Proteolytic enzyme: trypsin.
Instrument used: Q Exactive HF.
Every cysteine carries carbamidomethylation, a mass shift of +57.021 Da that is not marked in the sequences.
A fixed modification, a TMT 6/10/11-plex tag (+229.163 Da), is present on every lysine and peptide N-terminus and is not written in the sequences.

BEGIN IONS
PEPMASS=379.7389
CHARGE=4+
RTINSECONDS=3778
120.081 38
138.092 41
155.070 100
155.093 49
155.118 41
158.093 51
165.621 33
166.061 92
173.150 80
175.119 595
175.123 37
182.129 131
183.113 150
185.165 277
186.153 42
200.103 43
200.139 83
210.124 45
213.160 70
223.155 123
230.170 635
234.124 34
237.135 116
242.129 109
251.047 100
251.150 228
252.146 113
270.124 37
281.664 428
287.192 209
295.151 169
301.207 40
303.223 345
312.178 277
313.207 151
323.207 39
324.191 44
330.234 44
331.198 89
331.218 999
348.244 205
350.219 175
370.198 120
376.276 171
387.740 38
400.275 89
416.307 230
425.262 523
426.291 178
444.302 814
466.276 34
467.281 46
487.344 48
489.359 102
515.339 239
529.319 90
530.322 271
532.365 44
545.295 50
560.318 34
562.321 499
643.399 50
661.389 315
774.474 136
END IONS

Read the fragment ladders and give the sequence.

A neutral mass of 1514.926 Da follows from the precursor at m/z 379.7389 with charge 4+.

y series, C-terminal residue first, counted from water plus a proton (19.018):
y1 175.119: +156.101 = R
y2 312.178: +137.059 = H
y3 425.262: +113.084 = L/I
y4 562.321: +137.059 = H
y5 661.389: +99.068 = V
y6 774.474: +113.085 = L/I
Delta (MH+ - last y): 741.46 = an unresolved gap

Here is the b series, read from the N-terminus and starting from a proton (1.007):
b1 331.218: +330.211 = T with the terminal +229.16
b2 444.302: +113.084 = L/I
b3 515.339: +71.037 = A
b4 643.399: +128.060 = Q

The complement of y 774.474 lies 99.07 from b 643.399: V

Answer: the peptide is TIAQVLVHLHR, with calculated mass 1514.925 Da. These steps cannot tell L from I.

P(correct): 0.99
Fragment matches: 158.09 -> y1-NH3 | 175.12 -> y1 | 185.17 -> int VL-CO | 200.10 -> int AQ | 213.16 -> int VL | 223.16 -> int HL-CO | 230.17 -> tag ion | 237.14 -> int VH | 251.15 -> int HL | 281.66 -> y4²⁺ | 295.15 -> y2-NH3 | 303.22 -> a1 | 312.18 -> y2 | 331.20 -> y5²⁺ | 331.22 -> b1 | 350.22 -> int LVH | 387.74 -> y6²⁺ | 416.31 -> a2 | 425.26 -> y3 | 426.29 -> b2-H2O | 444.30 -> b2 | 487.34 -> a3 | 515.34 -> b3 | 545.30 -> y4-NH3 | 562.32 -> y4 | 643.40 -> b4 | 661.39 -> y5 | 774.47 -> y6